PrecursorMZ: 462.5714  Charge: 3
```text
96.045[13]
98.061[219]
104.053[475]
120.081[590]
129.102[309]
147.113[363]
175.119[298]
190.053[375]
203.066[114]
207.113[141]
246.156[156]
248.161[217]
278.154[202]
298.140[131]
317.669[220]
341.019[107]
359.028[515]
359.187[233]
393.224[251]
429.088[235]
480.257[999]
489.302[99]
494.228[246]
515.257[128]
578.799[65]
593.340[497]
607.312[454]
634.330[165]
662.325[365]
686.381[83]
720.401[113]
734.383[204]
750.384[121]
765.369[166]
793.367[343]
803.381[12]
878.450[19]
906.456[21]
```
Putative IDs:
#1 TQREFMLSFAR (confident, 99%)
Precursor mass error: +0.2 ppm
Intensity explained: 49%
Cleavages seen: 8 of 10
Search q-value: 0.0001
Species: Mus musculus
Matched peaks: y1 = 175.119, y2 = 246.156, y3 = 393.224, y4 = 480.257, y5 = 593.340, y9^2+ = 578.799, b4 = 515.257, b5 = 662.325, b6 = 793.367, b7 = 906.456, a5 = 634.330, a6 = 765.369, a7 = 878.450, imm(M) = 104.053, imm(F) = 120.081

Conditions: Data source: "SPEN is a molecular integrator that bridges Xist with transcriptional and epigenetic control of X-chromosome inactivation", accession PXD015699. organism=Mus musculus. Sample details: material: nuclear extract; extract: GFP-trap immunoprecipitate. For digestion, trypsin was used. The spectra come from Q Exactive HF-X, and fragmentation was by HCD.